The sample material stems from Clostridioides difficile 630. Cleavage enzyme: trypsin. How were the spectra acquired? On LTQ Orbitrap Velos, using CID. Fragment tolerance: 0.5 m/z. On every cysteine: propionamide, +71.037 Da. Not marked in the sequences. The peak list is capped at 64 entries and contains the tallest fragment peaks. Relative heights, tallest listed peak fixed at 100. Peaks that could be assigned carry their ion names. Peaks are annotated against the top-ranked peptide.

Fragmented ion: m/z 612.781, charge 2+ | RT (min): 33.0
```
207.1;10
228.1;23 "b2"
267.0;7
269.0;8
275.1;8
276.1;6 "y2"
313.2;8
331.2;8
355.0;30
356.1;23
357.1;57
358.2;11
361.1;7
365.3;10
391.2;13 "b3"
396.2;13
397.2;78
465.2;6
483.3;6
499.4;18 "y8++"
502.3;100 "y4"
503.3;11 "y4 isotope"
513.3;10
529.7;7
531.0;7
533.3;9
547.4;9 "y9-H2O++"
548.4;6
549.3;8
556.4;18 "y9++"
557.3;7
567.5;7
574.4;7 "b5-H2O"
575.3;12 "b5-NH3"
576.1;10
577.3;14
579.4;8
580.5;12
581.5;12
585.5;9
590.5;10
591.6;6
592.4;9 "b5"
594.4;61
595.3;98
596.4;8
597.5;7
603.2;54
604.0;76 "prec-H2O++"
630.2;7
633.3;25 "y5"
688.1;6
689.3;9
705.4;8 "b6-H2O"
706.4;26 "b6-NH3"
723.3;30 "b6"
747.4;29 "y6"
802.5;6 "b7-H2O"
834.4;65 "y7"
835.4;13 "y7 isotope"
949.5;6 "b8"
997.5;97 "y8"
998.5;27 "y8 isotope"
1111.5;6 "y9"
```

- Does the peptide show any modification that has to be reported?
  No modification to report.

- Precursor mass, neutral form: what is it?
  That works out to 1223.547 Da: (m/z − 1.00728) × 2.

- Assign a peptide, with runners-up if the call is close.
  LNYSNMPEEK
P(correct): 99%

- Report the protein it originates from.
  Aminotransferase (CD630_36640, Q181R8), residues 369 to 378.

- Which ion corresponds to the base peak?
  The peak at m/z 502.3 is assigned to y4, which represents the last 4 residues (PEEK), charge 1+.